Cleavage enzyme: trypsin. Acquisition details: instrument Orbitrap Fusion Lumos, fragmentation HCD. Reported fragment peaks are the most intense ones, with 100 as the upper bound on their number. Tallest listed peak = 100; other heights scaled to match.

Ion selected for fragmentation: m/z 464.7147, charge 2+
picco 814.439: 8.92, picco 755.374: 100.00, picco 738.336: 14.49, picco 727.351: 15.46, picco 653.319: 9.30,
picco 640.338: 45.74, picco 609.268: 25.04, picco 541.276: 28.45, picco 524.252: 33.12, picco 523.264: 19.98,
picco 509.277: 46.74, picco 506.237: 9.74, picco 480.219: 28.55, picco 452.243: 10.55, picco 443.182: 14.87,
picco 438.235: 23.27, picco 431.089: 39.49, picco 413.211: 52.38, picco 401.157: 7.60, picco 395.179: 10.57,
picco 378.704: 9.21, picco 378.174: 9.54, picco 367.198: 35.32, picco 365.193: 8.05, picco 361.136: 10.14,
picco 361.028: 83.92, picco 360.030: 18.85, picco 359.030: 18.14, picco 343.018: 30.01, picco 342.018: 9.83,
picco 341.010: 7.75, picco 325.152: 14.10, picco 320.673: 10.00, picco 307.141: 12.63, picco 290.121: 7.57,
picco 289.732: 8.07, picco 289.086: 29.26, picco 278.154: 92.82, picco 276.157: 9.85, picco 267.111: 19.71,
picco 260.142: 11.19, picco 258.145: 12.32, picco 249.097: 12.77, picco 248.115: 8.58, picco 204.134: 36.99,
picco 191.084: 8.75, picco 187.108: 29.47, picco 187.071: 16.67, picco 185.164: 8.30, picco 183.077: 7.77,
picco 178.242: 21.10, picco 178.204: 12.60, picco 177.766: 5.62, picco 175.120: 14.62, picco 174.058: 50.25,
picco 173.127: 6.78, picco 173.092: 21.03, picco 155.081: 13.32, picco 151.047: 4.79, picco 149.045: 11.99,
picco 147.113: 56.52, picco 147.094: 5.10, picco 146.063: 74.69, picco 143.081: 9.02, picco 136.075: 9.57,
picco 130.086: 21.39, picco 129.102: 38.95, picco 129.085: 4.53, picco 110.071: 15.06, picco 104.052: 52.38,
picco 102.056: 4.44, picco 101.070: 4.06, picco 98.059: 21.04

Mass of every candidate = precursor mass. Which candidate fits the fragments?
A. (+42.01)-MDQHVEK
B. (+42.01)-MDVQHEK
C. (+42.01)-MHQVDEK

Choice B ((+42.01)-MDVQHEK). Matched ions (b and y): 7 for A, 9 for B and 4 for C.

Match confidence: 99%
Annotated peaks:
- y1, 147.113
- y2, 276.157
- y3, 413.211
- y4, 541.276
- y5, 640.338
- y5^2+, 320.673
- y6, 755.374
- b1, 174.058
- b2, 289.086
- y1-H2O, 129.102
- y1-NH3, 130.086
- y2-H2O, 258.145
- y4-H2O, 523.264
- y4-NH3, 524.252
- y6-NH3, 738.336
- a1, 146.063
- int VQH, 365.193
- int DVQH, 480.219
- imm Q, 101.070
- imm E, 102.056
- imm M, 104.052
- imm H, 110.071